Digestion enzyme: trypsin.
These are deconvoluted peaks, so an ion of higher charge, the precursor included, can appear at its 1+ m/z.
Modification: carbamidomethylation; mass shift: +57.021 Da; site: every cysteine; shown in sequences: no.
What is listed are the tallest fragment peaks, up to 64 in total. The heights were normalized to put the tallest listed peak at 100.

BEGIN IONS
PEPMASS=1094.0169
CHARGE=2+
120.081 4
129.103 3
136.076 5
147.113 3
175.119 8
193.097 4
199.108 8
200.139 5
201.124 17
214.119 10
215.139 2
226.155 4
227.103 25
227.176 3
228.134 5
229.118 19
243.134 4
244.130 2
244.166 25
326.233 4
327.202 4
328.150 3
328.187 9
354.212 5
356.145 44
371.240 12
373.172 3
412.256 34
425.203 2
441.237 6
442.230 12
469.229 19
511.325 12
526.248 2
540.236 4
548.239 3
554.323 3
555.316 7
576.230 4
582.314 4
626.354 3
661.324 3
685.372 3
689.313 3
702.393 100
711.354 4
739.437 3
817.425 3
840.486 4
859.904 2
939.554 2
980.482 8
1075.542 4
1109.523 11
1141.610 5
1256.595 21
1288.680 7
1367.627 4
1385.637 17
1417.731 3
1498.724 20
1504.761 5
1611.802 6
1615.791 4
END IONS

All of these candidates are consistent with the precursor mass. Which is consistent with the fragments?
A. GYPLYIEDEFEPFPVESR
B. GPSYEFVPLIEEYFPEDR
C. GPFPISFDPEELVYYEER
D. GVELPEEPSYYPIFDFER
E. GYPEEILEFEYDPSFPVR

E, peptide GYPEEILEFEYDPSFPVR.

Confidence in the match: secure
Annotation: y1 = 175.119, y3 = 371.240, y6 = 702.393, y7 = 817.425, y8 = 980.482, y9 = 1109.523, y10 = 1256.595, y11 = 1385.637, y12 = 1498.724, y13 = 1611.802, b5 = 576.230, b6 = 689.313, y3-NH3 = 354.212, y6-NH3 = 685.372, y11-H2O = 1367.627, a2 = 193.097, a5 = 548.239, a6 = 661.324, internal PEE = 356.145, internal PEEI = 469.229, internal PEEIL = 582.314, internal PEEILE = 711.354, F immonium = 120.081, Y immonium = 136.076